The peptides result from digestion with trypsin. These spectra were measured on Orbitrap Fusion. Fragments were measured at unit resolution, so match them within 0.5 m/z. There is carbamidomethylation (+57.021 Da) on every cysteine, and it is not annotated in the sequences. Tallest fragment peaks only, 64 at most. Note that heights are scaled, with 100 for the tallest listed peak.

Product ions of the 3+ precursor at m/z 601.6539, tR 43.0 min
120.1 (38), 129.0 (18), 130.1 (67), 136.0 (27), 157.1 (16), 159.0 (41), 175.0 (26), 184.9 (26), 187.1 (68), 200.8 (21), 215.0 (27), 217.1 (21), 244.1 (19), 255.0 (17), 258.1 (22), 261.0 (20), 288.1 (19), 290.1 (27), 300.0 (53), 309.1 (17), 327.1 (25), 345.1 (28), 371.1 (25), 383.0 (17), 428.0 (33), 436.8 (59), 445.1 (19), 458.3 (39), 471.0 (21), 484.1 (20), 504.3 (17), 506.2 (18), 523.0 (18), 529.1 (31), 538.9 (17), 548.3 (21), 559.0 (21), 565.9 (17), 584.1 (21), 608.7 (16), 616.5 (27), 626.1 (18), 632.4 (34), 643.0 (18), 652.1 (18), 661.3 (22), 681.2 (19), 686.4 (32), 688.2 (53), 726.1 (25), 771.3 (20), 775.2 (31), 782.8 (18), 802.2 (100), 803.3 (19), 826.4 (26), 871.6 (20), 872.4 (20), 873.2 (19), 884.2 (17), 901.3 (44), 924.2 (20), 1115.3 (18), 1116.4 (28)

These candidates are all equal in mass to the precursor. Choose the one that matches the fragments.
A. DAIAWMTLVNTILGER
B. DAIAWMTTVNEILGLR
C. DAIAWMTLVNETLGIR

C
Matched b and y fragment ions: 9 for A, 9 for B and 12 for C.

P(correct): 99%
Assignments:
| m/z | ion |
|---|---|
| 157.1 | y1-18 |
| 159.0 | immonium W |
| 175.0 | y1 |
| 187.1 | b2 |
| 288.1 | y2 |
| 300.0 | b3 |
| 327.1 | y3-18 |
| 345.1 | y3 |
| 371.1 | b4 |
| 458.3 | y4 |
| 688.2 | y6 or b6 |
| 771.3 | b7-18 |
| 802.2 | y7 |
| 803.3 | y7 iso1 |
| 901.3 | y8 |
| 1115.3 | b10 or y10 |